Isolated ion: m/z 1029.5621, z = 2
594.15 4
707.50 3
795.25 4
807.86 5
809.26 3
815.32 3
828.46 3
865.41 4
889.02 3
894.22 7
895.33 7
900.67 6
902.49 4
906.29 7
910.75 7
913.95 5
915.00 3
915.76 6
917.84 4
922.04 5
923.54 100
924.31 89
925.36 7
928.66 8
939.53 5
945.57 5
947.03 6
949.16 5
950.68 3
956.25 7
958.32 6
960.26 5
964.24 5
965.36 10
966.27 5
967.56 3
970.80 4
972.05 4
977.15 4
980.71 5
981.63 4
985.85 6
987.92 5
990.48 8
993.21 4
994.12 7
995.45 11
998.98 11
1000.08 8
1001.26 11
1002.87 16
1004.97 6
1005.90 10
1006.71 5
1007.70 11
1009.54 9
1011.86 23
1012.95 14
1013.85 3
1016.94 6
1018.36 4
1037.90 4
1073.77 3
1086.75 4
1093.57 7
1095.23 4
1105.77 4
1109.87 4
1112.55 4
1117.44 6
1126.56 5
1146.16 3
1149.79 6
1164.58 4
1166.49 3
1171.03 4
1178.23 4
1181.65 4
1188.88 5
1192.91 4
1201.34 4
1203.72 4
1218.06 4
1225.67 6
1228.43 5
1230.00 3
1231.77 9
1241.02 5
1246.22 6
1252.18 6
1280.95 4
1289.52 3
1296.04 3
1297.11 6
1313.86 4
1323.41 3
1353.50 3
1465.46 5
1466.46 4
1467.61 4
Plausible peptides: unidentified

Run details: The protein sample was treated with trypsin for digestion. Fragmentation used: CID. Fragment m/z values are accurate only to about 0.5.